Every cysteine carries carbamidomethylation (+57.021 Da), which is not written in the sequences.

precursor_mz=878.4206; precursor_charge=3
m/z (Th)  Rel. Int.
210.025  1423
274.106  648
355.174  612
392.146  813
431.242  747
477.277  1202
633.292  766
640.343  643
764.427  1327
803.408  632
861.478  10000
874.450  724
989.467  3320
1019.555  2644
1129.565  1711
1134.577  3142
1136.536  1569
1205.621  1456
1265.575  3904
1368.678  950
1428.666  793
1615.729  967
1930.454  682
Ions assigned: 477.277 is y4; 764.427 is y7; 861.478 is y8; 431.242 is y8++; 1019.555 is y10; 1134.577 is y11; 1205.621 is y12; 1368.678 is y13; 803.408 is b7; 874.450 is b8; 989.467 is b9; 1136.536 is b10; 1265.575 is b11; 633.292 is b11++; 1428.666 is b12; 274.106 is int(DGT); 392.146 is int(DFE)
Peptide call: YGPSREIADFEYADGTPSSISSKR
Estimated confidence: probable
Modified residues: none; Cleavages seen: 11 of 23; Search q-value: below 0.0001; Source protein: Uncharacterized protein (LtaPh_1301300, A0A640KC34); Residues: 81-104; Organism: Leishmania tarentolae; Precursor neutral mass: 2632.240 Da; Residues the ladder does not order: Y1-I7, G15-T16, S18-I20, S21-R24

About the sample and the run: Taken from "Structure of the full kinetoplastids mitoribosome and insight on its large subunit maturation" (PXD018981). The study's record names Leishmania tarentolae and Trypanosoma cruzi cruzi. Cleavage enzyme: trypsin. Spectra from Q Exactive.